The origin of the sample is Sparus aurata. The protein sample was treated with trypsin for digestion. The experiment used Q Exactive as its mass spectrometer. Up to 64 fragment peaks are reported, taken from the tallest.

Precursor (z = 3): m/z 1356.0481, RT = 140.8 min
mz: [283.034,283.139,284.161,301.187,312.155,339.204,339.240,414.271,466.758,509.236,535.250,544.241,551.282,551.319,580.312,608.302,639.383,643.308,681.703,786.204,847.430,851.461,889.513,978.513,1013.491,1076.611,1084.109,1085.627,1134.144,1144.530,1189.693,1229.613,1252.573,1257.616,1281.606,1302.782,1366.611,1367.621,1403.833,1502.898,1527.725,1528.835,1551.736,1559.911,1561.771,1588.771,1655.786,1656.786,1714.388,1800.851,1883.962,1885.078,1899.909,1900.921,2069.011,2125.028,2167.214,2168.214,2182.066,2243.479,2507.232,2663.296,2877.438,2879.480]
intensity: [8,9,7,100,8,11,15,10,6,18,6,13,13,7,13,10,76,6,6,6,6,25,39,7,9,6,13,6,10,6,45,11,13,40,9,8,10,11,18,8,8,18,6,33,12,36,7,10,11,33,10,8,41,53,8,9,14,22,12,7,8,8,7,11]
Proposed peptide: MLPAMDRPMTLPSFPDVPAGGPEVGVTLPLKPDPQIPGK (prob. 90%)
Mods: none | Theoretical neutral mass: 4065.1141 Da | Mass error: +2.0 ppm | Bond coverage: 16 of 38 | Source protein: Fetuin B (LOC115591718, A0A671VS13) | Protein positions: 514-552 | Precursor neutral mass: 4065.122 Da | Stretches of unproven order: M1-T10, P12-F14, P15-D16, P18-G20, P22-V24, P29-K31, P32-D33, P34-Q35, P37-K39
What each peak is: 301.187 [y3], 639.383 [y6], 1900.921 [b17 isotope], 1189.693 [y11], 1899.909 [b17], 1257.616 [b11], 1588.771 [b14], 1559.911 [y15], 1800.851 [b16], 851.461 [y8], 2168.214 [y22 isotope], 509.236 [internal-PAGGPE], 1403.833 [y13], 339.240 [internal-PLK], 2167.214 [y22], 1084.109 [y22++], 551.282 [internal-PDPQI], 544.241 [internal-PSFPD], 2182.066 [b21], 339.204 [internal-PQI], 1229.613 [a11], 1714.388 [b33++], 414.271 [y4], 283.139 [internal-PAGG], 2125.028 [b20], 2507.232 [b24], 1302.782 [y12], 312.155 [internal-PDV], 1502.898 [y14], 1885.078 [y18], 2663.296 [b26], 2877.438 [b28], 551.319 [internal-PLKPD], 284.161 [y3-NH3], 643.308 [internal-PSFPDV], 1144.530 [b10]